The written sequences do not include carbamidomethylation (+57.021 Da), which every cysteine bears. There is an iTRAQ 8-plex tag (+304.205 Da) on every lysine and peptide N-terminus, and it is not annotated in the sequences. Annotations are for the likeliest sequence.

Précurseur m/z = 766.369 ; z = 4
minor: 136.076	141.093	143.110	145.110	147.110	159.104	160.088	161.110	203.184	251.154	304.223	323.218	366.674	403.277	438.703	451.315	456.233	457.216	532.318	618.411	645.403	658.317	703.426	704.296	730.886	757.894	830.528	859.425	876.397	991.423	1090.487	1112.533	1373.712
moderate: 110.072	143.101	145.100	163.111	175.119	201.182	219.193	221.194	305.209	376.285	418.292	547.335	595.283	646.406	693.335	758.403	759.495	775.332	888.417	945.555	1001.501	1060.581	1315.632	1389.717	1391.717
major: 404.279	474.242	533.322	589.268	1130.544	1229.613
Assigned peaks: 175.119 is y1, 595.283 is y5, 366.674 is y6++, 876.397 is y8, 438.703 is y8++, 991.423 is y9, 1090.487 is y10, 418.292 is b1, 547.335 is b2, 646.406 is b3, 703.426 is b4, 730.886 is b10++, 859.425 is b12++, 618.411 is a3, 110.072 is Imm-H, 305.209 is tag ion
Best hit: LEVGIACRPCPCPGTVDSGHSFADR
Conf.: 99%
Lower-ranked matches: none
Formula: C121[13C]7H204N39[15N]O41S3; Calculated mass: 3061.4475 Da; Intensity explained: 18%; Bonds covered: 12 of 24; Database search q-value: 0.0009; From protein: Laminin subunit beta-1 (C7M84_007646, A0A423TBN1); Protein's organism: Penaeus vannamei; Precursor neutral mass: 3061.447 Da

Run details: The sample comes from Penaeus vannamei. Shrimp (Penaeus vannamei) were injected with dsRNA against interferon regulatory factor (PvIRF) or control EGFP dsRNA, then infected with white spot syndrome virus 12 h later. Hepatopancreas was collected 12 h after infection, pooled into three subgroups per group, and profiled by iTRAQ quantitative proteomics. Sample details: material: hepatopancreas; treatment: white spot syndrome virus infection; time: 12 h post infection. Proteolytic enzyme: trypsin. Run on Q Exactive HF.